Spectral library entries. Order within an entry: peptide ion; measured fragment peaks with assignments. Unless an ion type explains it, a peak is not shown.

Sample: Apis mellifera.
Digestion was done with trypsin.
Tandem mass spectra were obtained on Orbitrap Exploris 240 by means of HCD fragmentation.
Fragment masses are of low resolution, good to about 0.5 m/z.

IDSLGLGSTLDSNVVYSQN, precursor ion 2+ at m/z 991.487
201.1 25 a2
229.2 49 b2
243.2 84 y2-H2O
244.2 100 y2-NH3
261.2 48 y2
298.1 29 b3-H2O
316.2 29 b3
330.2 18 y3-H2O
331.2 43 y3-NH3
348.2 48 y3
411.2 17 b4-H2O
458.3 17 a5
468.2 21 b5-H2O
486.3 38 b5
493.3 17 y4-H2O
511.2 37 y4
571.4 17 a6
581.3 12 b6-H2O
599.4 13 b6
610.4 12 y5
638.4 13 b7-H2O
656.4 18 b7
826.5 15 b9-H2O
1372.8 12 b14
Confidence: 99%

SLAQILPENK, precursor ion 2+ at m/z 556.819
129.2 39 y1-H2O
147.2 44 y1
173.2 100 a2
183.1 30 b2-H2O
201.2 68 b2
243.2 18 y2-H2O
261.2 34 y2
272.2 20 b3
383.2 14 b4-NH3
400.3 17 b4
487.3 89 y4
488.3 27 y4 M+1
496.4 23 b5-NH3
600.4 24 y5
713.5 17 y6
Confidence: 99%

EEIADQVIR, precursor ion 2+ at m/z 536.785
157.2 22 y1-H2O
175.2 36 y1
231.1 43 a2
241.2 32 b2-H2O
258.2 10 y4 2+
259.2 47 b2
271.3 6 y2-NH3
288.3 18 y2
354.2 18 b3-H2O
387.3 19 y3
425.3 6 b4-H2O
498.3 14 y4-NH3
515.4 55 y4
516.4 12 y4 M+1
613.3 5 y5-NH3
630.4 54 y5
631.4 20 y5 M+1
701.5 100 y6
702.4 38 y6 M+1
814.6 41 y7
815.5 18 y7 M+1
Confidence: 99%